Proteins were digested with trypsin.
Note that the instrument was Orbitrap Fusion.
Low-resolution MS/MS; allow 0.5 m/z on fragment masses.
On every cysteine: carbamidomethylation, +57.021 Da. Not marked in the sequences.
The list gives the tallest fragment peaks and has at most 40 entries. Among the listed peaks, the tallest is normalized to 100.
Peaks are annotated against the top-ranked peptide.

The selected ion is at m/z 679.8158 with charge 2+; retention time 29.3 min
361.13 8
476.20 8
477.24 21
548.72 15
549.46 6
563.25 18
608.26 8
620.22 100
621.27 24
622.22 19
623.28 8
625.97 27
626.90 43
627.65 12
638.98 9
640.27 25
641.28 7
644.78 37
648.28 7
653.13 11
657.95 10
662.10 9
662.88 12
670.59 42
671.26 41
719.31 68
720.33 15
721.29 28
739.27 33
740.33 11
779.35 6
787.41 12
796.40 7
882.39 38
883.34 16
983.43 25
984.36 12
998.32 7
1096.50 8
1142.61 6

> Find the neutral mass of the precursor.
It comes to 1357.617 Da, via (m/z − 1.00728) × 2.

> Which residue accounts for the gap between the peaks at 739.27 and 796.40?
A difference of 57.13 is observed; it matches glycine (G), residue mass 57.02.

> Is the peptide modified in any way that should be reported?
Negative.

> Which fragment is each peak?
361.13 y3
476.20 y4
477.24 b4
548.72 y10++
563.25 y5
620.22 y6
621.27 y6 M+1
640.27 b5
641.28 b5 M+1
670.59 precursor-H2O++
719.31 y7
720.33 y7 M+1
721.29 b6-H2O
739.27 b6
740.33 b6 M+1
779.35 b7-NH3
796.40 b7
882.39 y8
983.43 y9
984.36 y9 M+1
998.32 b9
1096.50 y10

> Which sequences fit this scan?
1. FDLTYVGSDGER 99%

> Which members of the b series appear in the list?
b4, b5, b6, b7 and b9.

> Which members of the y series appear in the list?
y3, y4, y5, y6, y7, y8, y9 and y10.

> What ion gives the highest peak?
The ion observed at m/z 620.22 is y6. It represents the last 6 residues (GSDGER), charge 1+.